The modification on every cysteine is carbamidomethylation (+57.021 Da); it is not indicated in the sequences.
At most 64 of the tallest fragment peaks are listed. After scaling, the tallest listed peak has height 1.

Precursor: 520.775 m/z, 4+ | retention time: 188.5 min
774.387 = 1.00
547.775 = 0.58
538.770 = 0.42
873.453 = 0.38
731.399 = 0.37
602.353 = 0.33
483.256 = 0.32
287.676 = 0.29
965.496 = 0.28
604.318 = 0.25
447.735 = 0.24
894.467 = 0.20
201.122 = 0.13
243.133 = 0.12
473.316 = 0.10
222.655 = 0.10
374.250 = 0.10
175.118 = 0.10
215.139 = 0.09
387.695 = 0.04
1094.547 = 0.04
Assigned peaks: 175.118 -> y1 +R; 374.250 -> y3 +AK; 473.316 -> y4 +V; 602.353 -> y5 +E; 731.399 -> y6 +E; 894.467 -> y7 +Y; 447.735 -> y7^2; 965.496 -> y8 +A; 483.256 -> y8^2; 1094.547 -> y9 +E; 547.775 -> y9^2; 604.318 -> y10^2 +I; 774.387 -> b7; 387.695 -> b7^2; 873.453 -> b8 +V; 538.770 -> y9-18^2; 215.139 -> internal-IE-28; 243.133 -> internal-IE
Potential peptides:
#1 FRQGLGDVIEAYEEVAKR | 99%
PTMs: none
Monoisotopic mass: 2079.0749 Da
Explained intensity: 91%
From protein: Phosphoribosylaminoimidazole-succinocarboxamide synthase (purC, Q88NG9)
Protein's organism: Pseudomonas putida
Measured neutral mass: 2079.071 Da

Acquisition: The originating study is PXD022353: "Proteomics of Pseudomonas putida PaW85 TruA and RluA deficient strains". The sample is from Pseudomonas putida KT2440. Sample conditions: strain: PaW85 (KT2440 isogenic); material: whole cells; genotype: rluA deletion; medium: M9 glucose + casamino acids; time: mid-log phase. Digestion of the proteins employed trypsin. MS/MS acquired on LTQ Orbitrap XL.